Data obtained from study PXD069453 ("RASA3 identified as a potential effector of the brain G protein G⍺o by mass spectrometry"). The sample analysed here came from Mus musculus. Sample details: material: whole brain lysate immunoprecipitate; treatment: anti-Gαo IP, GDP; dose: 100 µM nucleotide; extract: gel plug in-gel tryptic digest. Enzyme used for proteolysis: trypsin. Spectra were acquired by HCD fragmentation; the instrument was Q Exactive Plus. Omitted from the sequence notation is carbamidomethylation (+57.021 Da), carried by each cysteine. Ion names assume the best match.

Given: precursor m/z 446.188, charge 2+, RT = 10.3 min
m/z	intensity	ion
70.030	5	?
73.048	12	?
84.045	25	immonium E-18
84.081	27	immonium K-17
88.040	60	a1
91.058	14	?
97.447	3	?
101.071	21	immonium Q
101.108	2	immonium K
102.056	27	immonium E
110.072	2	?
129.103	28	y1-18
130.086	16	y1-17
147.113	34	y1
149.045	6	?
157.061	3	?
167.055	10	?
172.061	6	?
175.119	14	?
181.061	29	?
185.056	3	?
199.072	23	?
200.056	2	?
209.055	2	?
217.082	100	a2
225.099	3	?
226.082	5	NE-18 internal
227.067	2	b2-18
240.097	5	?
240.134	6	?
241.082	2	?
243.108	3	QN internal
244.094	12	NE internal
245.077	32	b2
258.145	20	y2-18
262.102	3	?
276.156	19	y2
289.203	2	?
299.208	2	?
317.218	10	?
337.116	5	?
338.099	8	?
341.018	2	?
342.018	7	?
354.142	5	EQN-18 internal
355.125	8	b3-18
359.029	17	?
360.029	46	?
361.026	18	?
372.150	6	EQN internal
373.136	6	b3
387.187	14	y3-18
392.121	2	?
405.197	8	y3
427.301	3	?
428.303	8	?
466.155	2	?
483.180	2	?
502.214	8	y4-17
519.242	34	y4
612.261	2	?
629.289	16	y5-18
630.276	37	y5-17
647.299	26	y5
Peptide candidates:
1. DEQNEEK 95%
Modifications: none | Formula: C34H54N10O18 | Calculated monoisotopic mass: 890.3618 Da | Bonds covered: 5 of 6 | Neutral mass: 890.361 Da